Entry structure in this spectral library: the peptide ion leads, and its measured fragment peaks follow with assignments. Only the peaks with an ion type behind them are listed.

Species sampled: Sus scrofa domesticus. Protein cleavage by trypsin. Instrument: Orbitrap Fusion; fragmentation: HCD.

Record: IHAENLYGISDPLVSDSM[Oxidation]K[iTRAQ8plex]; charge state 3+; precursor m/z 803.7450
110.071:30 <imm(H)>;
136.076:30 <imm(Y)>;
251.150:22 <b2>;
451.313:100 <y1>;
565.272:19 <b5>;
621.389:15 <y3-CH4SO>;
678.354:32 <b6>;
685.384:12 <y3>;
736.410:12 <y4-CH4SO>;
823.440:38 <y5-CH4SO>;
841.425:17 <b7>;
887.438:25 <y5>;
898.443:37 <b8>;
922.514:14 <y6-CH4SO>;
986.509:10 <y6>;
1011.520:12 <b9>;
1213.584:18 <b11>
Probability: 99%

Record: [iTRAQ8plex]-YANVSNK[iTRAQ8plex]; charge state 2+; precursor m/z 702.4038
305.208:61 <whole tag>;
440.279:21 <a1>;
451.313:79 <y1>;
468.273:100 <b1>;
539.311:28 <b2>;
652.388:40 <y3>;
653.351:65 <b3>;
693.416:44 <precursor-H2O++>;
752.431:30 <b4>;
865.503:17 <y5>;
936.527:32 <y6>;
953.489:26 <b6>
Probability: 95%

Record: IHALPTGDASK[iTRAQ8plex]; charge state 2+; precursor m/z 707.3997
110.071:12 <imm(H)>;
223.156:7 <a2>;
251.150:66 <b2>;
304.178:12 <b3-H2O>;
305.209:16 <whole tag>;
322.188:100 <b3>;
407.275:5 <a4>;
435.273:6 <b4>;
451.314:23 <y1>;
490.269:5 <y7++>;
538.346:9 <y2>;
609.382:14 <y3>;
781.427:5 <y5>;
979.531:34 <y7>;
1092.604:8 <y8>;
1163.650:8 <y9>
Probability: 99%